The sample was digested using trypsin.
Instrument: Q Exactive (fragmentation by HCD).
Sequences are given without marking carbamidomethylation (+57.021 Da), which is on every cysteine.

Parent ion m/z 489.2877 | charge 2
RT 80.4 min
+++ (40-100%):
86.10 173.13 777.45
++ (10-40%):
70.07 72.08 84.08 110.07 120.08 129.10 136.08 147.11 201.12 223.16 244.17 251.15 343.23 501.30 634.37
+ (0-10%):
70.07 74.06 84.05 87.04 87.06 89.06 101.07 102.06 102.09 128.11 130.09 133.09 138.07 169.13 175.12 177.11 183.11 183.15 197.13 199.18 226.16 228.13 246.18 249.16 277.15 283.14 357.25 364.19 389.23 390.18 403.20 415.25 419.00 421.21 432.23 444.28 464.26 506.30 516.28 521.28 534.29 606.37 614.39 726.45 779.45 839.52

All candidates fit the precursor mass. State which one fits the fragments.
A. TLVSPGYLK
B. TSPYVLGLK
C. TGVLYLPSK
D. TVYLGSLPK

D, that is, TVYLGSLPK. Ion matches (b and y): 1 for A, 1 for B, 3 for C and 11 for D.

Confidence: firm, 99%
Ion assignments: a2 173.13 | imm L/I 86.10 | y7 777.45 | b2 201.12 | y2 244.17 | imm P 70.07 | y1 147.11 | imm Y 136.08 | y1-H2O 129.10 | y5 501.30 | imm V 72.08 | imm K-NH3 84.08 | y6 614.39 | internal-YL-CO 249.16 | y1-NH3 130.09 | b2-H2O 183.11 | a1 74.06 | y2-H2O 226.16 | b3 364.19 | b5-H2O 516.28 | a5 506.30 | internal-YLGS 421.21 | internal-YL 277.15 | y3 357.25 | b5 534.29 | y4 444.28 | y7^2+ 389.23
Further peaks fit a co-eluting peptide: HINVGIPVK/2 at m/z 488.80, with y2 246.18 | b2 251.15 | y3 343.23 | b4 464.26 | b5 521.28 | b6 634.37 | y7 726.45